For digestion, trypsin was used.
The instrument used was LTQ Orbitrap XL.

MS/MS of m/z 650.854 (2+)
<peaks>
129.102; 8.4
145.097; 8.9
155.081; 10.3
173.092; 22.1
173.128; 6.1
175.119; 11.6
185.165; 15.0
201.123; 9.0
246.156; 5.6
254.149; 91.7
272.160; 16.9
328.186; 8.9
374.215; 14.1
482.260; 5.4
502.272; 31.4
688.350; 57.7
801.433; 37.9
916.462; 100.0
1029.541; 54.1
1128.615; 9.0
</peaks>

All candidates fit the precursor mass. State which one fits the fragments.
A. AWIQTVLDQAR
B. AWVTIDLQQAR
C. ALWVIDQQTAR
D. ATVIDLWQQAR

D
Totals of matched b and y ions: 3 for A, 4 for B, 2 for C and 11 for D.

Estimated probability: 99%
Matched peaks:
145.097 a2
155.081 b2-H2O
173.092 b2
173.128 internal TV-CO
175.119 y1
201.123 internal TV
246.156 y2
254.149 b3-H2O
272.160 b3
328.186 internal VID
374.215 y3
482.260 b5-H2O
502.272 y4
688.350 y5
801.433 y6
916.462 y7
1029.541 y8
1128.615 y9